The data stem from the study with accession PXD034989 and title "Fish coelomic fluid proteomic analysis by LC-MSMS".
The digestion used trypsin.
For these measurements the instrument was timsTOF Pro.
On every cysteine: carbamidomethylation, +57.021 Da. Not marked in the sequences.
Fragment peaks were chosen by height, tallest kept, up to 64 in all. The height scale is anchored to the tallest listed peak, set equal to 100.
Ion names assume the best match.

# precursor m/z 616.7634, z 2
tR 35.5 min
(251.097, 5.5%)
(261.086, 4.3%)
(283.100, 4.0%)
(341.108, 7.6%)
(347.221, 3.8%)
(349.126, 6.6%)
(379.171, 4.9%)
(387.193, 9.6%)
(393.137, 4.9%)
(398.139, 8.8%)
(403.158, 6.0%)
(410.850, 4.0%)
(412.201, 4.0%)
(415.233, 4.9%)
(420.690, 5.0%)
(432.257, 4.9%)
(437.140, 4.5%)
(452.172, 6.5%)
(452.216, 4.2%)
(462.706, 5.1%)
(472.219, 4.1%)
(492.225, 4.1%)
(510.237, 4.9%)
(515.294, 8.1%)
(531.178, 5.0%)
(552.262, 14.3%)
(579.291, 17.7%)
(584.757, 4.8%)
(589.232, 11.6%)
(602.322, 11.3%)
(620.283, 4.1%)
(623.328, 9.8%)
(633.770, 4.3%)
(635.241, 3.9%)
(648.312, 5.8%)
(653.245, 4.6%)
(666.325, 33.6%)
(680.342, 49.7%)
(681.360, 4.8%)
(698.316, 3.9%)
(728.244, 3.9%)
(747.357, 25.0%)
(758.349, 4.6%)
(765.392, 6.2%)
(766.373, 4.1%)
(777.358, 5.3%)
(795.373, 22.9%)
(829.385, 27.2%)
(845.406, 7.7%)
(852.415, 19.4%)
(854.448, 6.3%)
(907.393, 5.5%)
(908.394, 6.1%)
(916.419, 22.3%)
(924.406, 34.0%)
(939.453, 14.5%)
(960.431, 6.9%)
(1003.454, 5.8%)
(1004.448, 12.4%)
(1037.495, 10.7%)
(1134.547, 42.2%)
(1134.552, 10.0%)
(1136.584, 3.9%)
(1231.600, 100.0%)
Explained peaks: 666.325 = y5; 829.385 = y6; 916.419 = y7; 852.415 = y7-64; 579.291 = y4; 939.453 = y8-64; 602.322 = y5-64; 515.294 = y4-64; 765.392 = y6-64; 648.312 = y5-18; 1003.454 = y8; 415.233 = y3-17; 432.257 = y3
What it could be:
- GGDSSYSM[+15.9949]WVK	99%
Chemical formula: C53H77N13O19S; Intensity explained: 25%; Bonds covered: 6 of 10; Observed mass: 1231.512 Da; Order not fixed by the main ion series: G1-D3, W9-K11